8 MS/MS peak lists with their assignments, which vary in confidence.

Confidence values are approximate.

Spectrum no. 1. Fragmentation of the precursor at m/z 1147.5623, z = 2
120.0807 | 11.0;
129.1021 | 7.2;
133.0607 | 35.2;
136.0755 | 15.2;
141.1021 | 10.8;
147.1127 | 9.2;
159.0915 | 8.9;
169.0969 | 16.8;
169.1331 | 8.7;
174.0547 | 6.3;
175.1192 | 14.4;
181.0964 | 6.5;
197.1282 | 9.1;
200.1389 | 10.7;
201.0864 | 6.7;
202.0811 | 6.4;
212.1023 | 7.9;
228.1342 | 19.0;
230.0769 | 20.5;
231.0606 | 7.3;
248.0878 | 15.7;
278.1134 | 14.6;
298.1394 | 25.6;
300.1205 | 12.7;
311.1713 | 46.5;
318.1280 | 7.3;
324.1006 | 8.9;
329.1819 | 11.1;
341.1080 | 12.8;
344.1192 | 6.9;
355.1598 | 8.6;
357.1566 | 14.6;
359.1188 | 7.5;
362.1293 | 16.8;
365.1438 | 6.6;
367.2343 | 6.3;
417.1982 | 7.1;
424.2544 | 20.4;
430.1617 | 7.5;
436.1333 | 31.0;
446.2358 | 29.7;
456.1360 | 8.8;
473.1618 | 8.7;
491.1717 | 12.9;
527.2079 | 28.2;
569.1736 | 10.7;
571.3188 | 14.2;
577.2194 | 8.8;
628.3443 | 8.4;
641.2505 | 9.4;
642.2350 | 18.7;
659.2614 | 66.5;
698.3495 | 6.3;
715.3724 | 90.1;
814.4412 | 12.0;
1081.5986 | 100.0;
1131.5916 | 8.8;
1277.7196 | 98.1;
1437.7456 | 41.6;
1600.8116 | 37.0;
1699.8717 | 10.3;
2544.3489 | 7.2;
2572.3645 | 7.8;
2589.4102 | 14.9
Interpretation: SW[Trp->Kynurenin]STEVYC[Carbamidomethyl]PVPGLVPTAPSSR 0.85
Labelled peaks: 136.0755 Imm-Y, 141.1021 int AP-CO, 159.0915 Imm-W, 169.0969 int AP, 169.1331 int PV-CO, 175.1192 y1, 197.1282 int PV, 278.1134 b2, 300.1205 int STE-H2O, 318.1280 int STE, 324.1006 int YC[Carbamidomethyl], 357.1566 int C[Carbamidomethyl]PV, 365.1438 b3, 367.2343 int VPGL, 417.1982 int STEV, 446.2358 y4, 577.2194 b5-H2O, 698.3495 y7-NH3, 715.3724 y7, 814.4412 y8, 1081.5986 y11, 1277.7196 y13, 1437.7456 y14, 1600.8116 y15, 1699.8717 y16

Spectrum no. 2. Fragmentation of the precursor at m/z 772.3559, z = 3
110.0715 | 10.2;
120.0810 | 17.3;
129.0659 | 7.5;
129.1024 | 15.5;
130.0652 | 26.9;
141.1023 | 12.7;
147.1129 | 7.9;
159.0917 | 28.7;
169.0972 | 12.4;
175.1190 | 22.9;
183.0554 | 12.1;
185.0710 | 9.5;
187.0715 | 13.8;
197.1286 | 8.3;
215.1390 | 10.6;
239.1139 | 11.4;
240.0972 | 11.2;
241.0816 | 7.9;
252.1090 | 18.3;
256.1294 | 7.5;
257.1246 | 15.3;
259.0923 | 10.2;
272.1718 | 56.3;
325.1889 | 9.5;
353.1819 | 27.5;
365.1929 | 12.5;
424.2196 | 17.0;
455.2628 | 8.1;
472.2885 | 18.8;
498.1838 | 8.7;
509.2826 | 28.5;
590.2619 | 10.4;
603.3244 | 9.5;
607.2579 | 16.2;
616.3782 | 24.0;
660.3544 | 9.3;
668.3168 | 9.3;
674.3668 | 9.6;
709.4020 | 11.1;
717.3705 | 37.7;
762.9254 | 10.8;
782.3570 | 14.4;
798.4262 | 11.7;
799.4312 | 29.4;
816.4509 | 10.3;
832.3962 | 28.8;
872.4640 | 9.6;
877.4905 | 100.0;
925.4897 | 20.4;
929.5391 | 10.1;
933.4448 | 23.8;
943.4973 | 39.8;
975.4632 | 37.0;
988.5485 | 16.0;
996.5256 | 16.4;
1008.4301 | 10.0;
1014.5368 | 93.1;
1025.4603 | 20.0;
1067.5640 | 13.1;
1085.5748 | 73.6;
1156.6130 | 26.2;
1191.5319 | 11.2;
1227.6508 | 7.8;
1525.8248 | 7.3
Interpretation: NHLTAMNWGVEETN[Deamidated]GGMPLSR 0.99
Labelled peaks: 110.0715 Imm-H, 159.0917 Imm-W, 175.1190 y1, 252.1090 b2, 365.1929 b3, 455.2628 y4-NH3, 472.2885 y4, 603.3244 y5, 660.3544 y6, 668.3168 b6, 717.3705 y7, 782.3570 b7, 832.3962 y8, 933.4448 y9, 1008.4301 b9-NH3, 1025.4603 b9, 1191.5319 y11

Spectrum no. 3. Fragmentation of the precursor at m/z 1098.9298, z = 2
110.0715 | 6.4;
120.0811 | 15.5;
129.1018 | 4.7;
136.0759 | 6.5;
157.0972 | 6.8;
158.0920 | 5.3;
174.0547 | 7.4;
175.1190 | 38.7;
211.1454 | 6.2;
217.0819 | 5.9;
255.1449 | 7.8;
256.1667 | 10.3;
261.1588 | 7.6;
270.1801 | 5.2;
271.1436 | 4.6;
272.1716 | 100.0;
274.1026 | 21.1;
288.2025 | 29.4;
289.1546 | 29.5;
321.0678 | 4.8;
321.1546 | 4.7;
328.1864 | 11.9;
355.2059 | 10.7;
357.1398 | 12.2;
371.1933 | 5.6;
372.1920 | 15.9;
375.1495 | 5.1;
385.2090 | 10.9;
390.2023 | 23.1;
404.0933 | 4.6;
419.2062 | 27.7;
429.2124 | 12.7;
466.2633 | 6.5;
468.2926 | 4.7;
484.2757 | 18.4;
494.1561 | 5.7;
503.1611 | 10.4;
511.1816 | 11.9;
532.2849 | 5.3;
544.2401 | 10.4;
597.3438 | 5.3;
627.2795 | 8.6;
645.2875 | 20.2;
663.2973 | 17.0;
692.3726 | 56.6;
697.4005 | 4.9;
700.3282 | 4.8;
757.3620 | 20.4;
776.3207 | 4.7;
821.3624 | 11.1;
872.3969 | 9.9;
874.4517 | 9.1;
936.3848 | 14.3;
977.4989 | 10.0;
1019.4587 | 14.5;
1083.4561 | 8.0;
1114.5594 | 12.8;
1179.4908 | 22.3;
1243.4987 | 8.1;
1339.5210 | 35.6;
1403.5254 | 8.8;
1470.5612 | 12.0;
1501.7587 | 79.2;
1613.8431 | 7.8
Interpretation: [Formyl]-FLTGDTMC[Carbamidomethyl]C[Carbamidomethyl]FDC[Carbamidomethyl]ELM[Oxidation]PR 0.85
Labelled peaks: 120.0811 Imm-F, 158.0920 y1-NH3, 175.1190 y1, 217.0819 int DT, 255.1449 y2-NH3, 261.1588 a2, 271.1436 b2-H2O, 272.1716 y2, 274.1026 int TGD, 289.1546 b2, 321.0678 int C[Carbamidomethyl]C[Carbamidomethyl], 355.2059 y3-CH4SO, 372.1920 b3-H2O, 375.1495 int TGDT, 390.2023 b3, 419.2062 y3, 429.2124 b4-H2O, 468.2926 y4-CH4SO, 532.2849 y4, 544.2401 b5-H2O, 645.2875 b6-H2O, 663.2973 b6, 757.3620 y6-CH4SO, 776.3207 b7-H2O, 821.3624 y6, 872.3969 y7-CH4SO, 936.3848 y7, 1019.4587 y8-CH4SO, 1083.4561 y8, 1179.4908 y9-CH4SO, 1243.4987 y9, 1339.5210 y10-CH4SO, 1403.5254 y10, 1470.5612 y11-CH4SO

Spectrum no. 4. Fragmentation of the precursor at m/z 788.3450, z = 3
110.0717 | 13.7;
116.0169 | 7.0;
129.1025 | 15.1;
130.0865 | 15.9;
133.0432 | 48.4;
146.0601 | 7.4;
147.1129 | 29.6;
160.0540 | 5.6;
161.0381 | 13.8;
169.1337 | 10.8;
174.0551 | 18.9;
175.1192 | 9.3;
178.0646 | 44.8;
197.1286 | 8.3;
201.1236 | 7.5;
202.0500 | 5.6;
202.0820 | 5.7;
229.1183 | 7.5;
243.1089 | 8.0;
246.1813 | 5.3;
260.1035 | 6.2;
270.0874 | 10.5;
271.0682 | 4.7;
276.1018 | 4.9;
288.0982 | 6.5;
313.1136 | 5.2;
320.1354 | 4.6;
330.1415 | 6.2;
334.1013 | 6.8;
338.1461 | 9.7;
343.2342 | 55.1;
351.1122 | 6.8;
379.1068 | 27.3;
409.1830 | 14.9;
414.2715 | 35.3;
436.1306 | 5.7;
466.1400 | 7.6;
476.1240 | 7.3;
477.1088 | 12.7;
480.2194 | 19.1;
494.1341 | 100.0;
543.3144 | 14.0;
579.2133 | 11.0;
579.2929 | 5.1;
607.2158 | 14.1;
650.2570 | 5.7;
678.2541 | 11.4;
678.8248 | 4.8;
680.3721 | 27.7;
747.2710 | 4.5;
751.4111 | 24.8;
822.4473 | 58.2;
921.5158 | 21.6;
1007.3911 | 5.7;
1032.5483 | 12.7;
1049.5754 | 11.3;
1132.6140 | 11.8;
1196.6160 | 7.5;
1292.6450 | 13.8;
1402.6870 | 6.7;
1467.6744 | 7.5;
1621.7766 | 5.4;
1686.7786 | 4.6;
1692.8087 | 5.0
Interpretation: C[Carbamidomethyl]W[Dioxidation]DLASNQC[Carbamidomethyl]M[Oxidation]QVAAHEAPVK 0.90
Labelled peaks: 110.0717 Imm-H, 129.1025 y1-H2O, 130.0865 y1-NH3, 133.0432 a1, 147.1129 y1, 169.1337 int PV-CO, 197.1286 int PV, 201.1236 int DL-CO, 202.0820 int SN, 229.1183 int DL, 243.1089 int NQ, 246.1813 y2, 276.1018 int M[Oxidation]Q, 320.1354 int AHE-H2O, 330.1415 int SNQ, 334.1013 int W[Dioxidation]D, 338.1461 int AHE, 343.2342 y3, 351.1122 a2, 379.1068 b2, 409.1830 int AAHE, 414.2715 y4, 436.1306 int QC[Carbamidomethyl]M[Oxidation], 466.1400 a3, 476.1240 b3-H2O, 494.1341 b3, 543.3144 y5, 607.2158 b4, 650.2570 a5, 678.2541 b5, 678.8248 y12^2, 680.3721 y6, 747.2710 b6-H2O, 751.4111 y7, 822.4473 y8, 921.5158 y9, 1007.3911 b8, 1032.5483 y10-NH3, 1049.5754 y10, 1132.6140 y11-CH4SO, 1196.6160 y11, 1292.6450 y12-CH4SO, 1467.6744 y13-NH3, 1621.7766 y15-CH4SO, 1692.8087 y16-CH4SO

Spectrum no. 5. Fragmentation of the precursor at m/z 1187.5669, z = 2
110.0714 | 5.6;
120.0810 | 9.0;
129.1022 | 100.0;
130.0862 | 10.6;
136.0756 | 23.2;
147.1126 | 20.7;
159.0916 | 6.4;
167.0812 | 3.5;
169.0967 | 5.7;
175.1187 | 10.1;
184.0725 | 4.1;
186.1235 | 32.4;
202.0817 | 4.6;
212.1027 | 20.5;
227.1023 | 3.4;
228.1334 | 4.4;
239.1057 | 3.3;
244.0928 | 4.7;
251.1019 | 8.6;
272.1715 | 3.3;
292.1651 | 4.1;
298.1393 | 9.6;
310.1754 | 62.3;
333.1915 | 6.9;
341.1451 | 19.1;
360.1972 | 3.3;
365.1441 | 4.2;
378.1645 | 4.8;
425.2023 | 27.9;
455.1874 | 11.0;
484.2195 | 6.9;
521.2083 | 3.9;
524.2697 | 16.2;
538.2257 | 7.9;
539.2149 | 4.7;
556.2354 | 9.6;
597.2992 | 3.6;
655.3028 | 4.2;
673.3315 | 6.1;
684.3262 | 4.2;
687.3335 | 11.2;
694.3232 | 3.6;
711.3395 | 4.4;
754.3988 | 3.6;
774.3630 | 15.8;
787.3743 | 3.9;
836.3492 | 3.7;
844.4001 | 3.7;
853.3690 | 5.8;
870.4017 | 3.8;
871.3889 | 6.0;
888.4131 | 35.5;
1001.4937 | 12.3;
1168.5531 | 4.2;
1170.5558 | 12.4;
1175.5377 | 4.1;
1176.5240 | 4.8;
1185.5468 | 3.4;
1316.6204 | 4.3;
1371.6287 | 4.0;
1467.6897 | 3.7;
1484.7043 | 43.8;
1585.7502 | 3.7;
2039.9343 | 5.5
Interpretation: FGKPNENTPAEWLNSYVDYK via the M+2 peak 0.99
Labelled peaks: 120.0810 Imm-F, 129.1022 y1-H2O, 130.0862 y1-NH3, 136.0756 Imm-Y, 147.1126 y1, 159.0916 Imm-W, 169.0967 int PA, 184.0725 int NS-H2O, 186.1235 int GK, 202.0817 int NS, 212.1027 int PN, 228.1334 int LN, 244.0928 int NE, 251.1019 int SY, 292.1651 y2-H2O, 298.1393 int PAE, 310.1754 y2, 333.1915 b3, 341.1451 int PNE, 365.1441 int NSY, 378.1645 int YVD, 425.2023 y3, 455.1874 int PNEN, 484.2195 int PAEW, 524.2697 y4, 556.2354 int PNENT, 597.2992 int PAEWL, 673.3315 b6, 687.3335 y5, 694.3232 y11^2, 711.3395 int PAEWLN, 774.3630 y6, 787.3743 b7, 870.4017 b8-H2O, 871.3889 b8-NH3, 888.4131 b8, 1001.4937 y8, 1170.5558 y9-NH3, 1185.5468 b11, 1316.6204 y10, 1371.6287 b12, 1467.6897 b13-NH3, 1484.7043 b13, 1585.7502 y13, 2039.9343 y17

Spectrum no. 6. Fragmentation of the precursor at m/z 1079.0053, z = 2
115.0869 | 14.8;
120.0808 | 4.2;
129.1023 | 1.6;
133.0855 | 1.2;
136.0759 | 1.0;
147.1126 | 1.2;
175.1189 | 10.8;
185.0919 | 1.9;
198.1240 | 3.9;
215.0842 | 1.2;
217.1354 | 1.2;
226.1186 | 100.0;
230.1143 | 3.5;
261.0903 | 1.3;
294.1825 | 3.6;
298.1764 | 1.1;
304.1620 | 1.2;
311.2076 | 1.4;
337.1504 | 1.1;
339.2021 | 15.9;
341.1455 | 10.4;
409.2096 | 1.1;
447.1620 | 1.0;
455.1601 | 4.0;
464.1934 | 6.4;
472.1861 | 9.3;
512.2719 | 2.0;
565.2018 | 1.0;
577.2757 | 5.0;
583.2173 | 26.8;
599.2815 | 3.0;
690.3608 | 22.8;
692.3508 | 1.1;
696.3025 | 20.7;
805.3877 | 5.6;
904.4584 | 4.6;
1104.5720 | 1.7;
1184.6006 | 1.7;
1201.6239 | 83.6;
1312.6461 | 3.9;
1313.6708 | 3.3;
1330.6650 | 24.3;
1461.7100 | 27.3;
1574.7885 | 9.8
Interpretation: C[Pyro-carbamidomethyl]VDPQLMEPSIVDIIC[Carbamidomethyl]ER 0.70
Labelled peaks: 175.1189 y1, 185.0919 int PS, 198.1240 int PQ-CO, 215.0842 a2, 226.1186 int PQ, 261.0903 int ME, 298.1764 int PSI, 304.1620 y2, 339.2021 int PQL, 341.1455 int DPQ, 447.1620 y3-NH3, 455.1601 b4, 464.1934 y3, 512.2719 int PSIVD, 565.2018 b5-H2O, 577.2757 y4, 583.2173 b5, 599.2815 int PQLME, 690.3608 y5, 696.3025 b6, 805.3877 y6, 904.4584 y7, 1104.5720 y9, 1184.6006 y10-NH3, 1201.6239 y10, 1312.6461 y11-H2O, 1330.6650 y11, 1461.7100 y12, 1574.7885 y13

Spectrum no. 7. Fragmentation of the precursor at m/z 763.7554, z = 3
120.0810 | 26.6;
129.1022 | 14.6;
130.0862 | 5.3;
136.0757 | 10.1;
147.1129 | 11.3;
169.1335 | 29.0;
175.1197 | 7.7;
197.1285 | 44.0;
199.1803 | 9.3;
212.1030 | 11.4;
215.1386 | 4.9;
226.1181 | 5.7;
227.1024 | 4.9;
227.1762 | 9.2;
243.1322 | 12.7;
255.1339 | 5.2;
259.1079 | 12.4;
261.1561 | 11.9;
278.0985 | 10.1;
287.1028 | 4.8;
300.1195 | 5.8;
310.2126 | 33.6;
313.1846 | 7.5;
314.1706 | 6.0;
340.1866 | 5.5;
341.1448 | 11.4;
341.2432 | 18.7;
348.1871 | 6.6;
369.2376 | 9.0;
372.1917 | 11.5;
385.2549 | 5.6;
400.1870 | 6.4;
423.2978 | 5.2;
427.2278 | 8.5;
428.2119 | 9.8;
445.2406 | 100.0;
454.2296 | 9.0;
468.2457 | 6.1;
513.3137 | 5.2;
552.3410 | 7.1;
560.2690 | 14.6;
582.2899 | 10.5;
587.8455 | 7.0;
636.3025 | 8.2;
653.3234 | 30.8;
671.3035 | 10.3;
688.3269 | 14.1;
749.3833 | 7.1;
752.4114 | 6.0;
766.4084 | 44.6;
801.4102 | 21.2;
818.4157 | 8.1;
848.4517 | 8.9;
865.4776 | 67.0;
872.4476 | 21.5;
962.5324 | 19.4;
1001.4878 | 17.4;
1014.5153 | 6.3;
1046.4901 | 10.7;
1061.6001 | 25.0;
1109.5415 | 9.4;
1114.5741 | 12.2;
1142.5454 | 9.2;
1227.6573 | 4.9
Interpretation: NPEIQAIVPVLLEALQDPSNK via the M+1 peak 0.99
Labelled peaks: 129.1022 y1-H2O, 130.0862 y1-NH3, 147.1129 y1, 169.1335 int VP-CO, 197.1285 int VP, 199.1803 int LL-CO, 212.1030 b2, 215.1386 int EI-CO, 227.1024 int PE, 227.1762 int LL, 243.1322 int EI, 261.1561 y2, 300.1195 int DPS, 310.2126 int IVP, 313.1846 int IQA, 314.1706 int LEA, 340.1866 int PEI, 341.1448 b3, 348.1871 y3, 423.2978 int PVLL, 427.2278 y4-H2O, 428.2119 y4-NH3, 445.2406 y4, 454.2296 b4, 468.2457 int PEIQ, 552.3410 int PVLLE, 560.2690 y5, 582.2899 b5, 636.3025 b6-NH3, 653.3234 b6, 671.3035 y6-NH3, 688.3269 y6, 749.3833 b7-NH3, 766.4084 b7, 801.4102 y7, 848.4517 b8-NH3, 865.4776 b8, 872.4476 y8, 962.5324 b9, 1001.4878 y9, 1061.6001 b10, 1114.5741 y10, 1227.6573 y11

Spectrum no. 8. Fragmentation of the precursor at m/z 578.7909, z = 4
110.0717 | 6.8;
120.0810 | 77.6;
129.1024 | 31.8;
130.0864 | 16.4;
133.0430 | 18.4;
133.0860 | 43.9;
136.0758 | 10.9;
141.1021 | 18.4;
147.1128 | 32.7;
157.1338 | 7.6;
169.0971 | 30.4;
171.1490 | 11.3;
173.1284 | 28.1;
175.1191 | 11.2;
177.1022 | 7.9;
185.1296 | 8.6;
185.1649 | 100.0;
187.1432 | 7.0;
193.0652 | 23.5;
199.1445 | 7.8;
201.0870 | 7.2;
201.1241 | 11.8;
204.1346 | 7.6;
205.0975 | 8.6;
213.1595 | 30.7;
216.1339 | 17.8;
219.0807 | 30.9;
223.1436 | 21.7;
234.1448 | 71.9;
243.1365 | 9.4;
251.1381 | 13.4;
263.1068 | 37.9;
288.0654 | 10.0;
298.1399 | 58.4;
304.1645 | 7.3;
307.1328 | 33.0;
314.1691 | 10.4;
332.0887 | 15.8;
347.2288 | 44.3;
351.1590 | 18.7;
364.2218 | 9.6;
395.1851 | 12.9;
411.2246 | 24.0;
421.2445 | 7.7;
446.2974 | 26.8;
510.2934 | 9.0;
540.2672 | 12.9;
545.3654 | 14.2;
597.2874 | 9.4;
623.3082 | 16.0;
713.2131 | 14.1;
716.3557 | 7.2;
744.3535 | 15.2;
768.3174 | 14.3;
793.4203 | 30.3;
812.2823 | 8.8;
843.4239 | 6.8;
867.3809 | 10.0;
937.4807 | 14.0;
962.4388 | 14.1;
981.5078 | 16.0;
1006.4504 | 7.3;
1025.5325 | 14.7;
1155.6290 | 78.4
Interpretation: VLPAELEGFVVC[Carbamidomethyl]GDGAEVVLSK with an aluminium ion in place of three protons (+23.958 Da) (unlocalised) 0.40
Labelled peaks: 120.0810 Imm-F, 129.1024 y1-H2O, 130.0864 y1-NH3, 133.0430 Imm-C(cam), 147.1128 y1, 185.1649 a2, 213.1595 b2, 216.1339 y2-H2O, 234.1448 y2, 304.1645 int GFV, 347.2288 y3, 364.2218 y7-H2O^2, 446.2974 y4, 545.3654 y5

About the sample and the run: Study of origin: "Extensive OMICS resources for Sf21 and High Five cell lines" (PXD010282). The study's record names Spodoptera frugiperda and Trichoplusia ni. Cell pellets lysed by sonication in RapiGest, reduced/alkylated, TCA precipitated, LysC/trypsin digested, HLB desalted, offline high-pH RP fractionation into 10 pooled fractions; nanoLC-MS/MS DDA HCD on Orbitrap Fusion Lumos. The protease used was trypsin. Peaks come from MaxQuant's processed lists, in which most multiply charged fragments are given as 1+.